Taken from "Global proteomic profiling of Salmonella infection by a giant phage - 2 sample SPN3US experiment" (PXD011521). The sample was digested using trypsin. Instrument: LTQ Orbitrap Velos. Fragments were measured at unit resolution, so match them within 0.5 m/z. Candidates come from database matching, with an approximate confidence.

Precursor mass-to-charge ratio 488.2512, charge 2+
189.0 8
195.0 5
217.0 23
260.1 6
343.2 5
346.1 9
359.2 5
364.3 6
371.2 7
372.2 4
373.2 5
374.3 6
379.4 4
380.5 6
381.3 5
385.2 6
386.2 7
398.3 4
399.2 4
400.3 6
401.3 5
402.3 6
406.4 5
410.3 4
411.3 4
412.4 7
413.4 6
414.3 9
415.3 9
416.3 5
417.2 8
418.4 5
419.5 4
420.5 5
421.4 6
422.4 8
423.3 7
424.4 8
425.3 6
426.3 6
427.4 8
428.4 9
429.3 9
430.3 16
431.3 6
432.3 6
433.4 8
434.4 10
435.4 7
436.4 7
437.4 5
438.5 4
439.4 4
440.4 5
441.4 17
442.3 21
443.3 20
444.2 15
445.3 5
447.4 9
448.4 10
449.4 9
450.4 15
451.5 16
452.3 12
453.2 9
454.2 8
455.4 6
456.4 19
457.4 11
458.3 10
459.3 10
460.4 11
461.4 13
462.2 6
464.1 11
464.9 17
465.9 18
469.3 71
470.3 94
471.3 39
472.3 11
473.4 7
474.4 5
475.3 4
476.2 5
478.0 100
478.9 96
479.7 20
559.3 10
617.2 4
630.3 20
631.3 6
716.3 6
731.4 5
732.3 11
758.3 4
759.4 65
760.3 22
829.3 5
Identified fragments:
260.1 y2
359.2 y3
430.3 y4
559.3 y5
630.3 y6
759.4 y7
217.0 b2
346.1 b3
417.2 b4
617.2 b6
716.3 b7
829.3 b8
189.0 a2
431.3 y4 iso1
631.3 y6 iso1
760.3 y7 iso1
Candidates: {"SEEAEAVLK": "99%"}
Modified residues: none
Chemical formula: C41H70N10O17
Theoretical neutral mass: 974.4920 Da
Error: -4.3 ppm
Share of listed intensity explained: 17%
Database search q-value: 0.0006